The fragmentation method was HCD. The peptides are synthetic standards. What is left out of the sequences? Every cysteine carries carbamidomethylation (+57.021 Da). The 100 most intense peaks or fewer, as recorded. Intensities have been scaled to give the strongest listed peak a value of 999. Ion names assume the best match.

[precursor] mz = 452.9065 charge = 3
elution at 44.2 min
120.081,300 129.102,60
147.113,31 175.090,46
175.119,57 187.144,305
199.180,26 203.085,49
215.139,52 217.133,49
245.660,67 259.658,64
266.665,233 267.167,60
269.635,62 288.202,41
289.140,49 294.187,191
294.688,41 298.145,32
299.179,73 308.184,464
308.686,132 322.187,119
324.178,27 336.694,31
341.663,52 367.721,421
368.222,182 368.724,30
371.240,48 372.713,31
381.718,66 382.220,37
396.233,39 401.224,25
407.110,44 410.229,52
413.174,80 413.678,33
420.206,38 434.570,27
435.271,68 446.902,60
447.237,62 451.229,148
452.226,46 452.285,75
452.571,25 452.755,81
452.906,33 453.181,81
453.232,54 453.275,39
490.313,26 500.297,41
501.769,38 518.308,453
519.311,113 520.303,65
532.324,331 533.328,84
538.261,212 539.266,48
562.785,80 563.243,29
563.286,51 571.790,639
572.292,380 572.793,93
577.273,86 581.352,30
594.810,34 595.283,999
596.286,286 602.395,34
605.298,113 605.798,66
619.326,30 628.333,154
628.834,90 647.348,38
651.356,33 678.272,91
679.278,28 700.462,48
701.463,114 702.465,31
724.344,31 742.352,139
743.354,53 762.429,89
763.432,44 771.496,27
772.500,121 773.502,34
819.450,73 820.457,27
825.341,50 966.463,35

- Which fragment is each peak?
  y5+ 595.283
y9++ 571.790
b5++ 308.184
b4+ 518.308
y9++ isotope 572.292
a2+ 187.144
F immonium 120.081
y5+ isotope 596.286
y4+ 538.261
y10++ 628.333
y3+ 451.229
y6+ 742.352
b5++ isotope 308.686
y2+ 322.187
b4+ isotope 519.311
y9++ 2nd isotope 572.793
y10++ isotope 628.834
b6+ 762.429
y5-H2O+ 577.273
y9-H2O++ 562.785
b7+ 819.450
b5-H2O++ 299.179
b6++ 381.718
b4++ 259.658
y4++ 269.635
parent-H2O+++ isotope 447.237
parent-H2O+++ 446.902
y1+ 175.119
y6+ isotope 743.354
b2+ 215.139
b7++ 410.229
y9-H2O++ isotope 563.286
y5-H2O++ 289.140
y4+ isotope 539.266
b3+ 371.240
b6+ isotope 763.432
b4-H2O+ 500.297
y7++ 420.206
b6++ isotope 382.220
parent+++ 452.906
y5++ 298.145
b6-H2O++ 372.713
y6-H2O+ 724.344
y10-H2O++ 619.326
b7+ isotope 820.457
a4+ 490.313
b7-H2O++ 401.224

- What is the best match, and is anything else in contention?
  TIRFPFGSEFR
Est. probability: 99%

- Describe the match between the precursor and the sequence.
  The calculated m/z is 452.9068, so the error is -0.7 ppm.

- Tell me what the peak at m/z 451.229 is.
  The signal at m/z 451.229 is annotated y3+: the last 3 residues (EFR), charge 1+.

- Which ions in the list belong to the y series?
  y1, y2, y3, y4, y5, y6, y7, y9 and y10.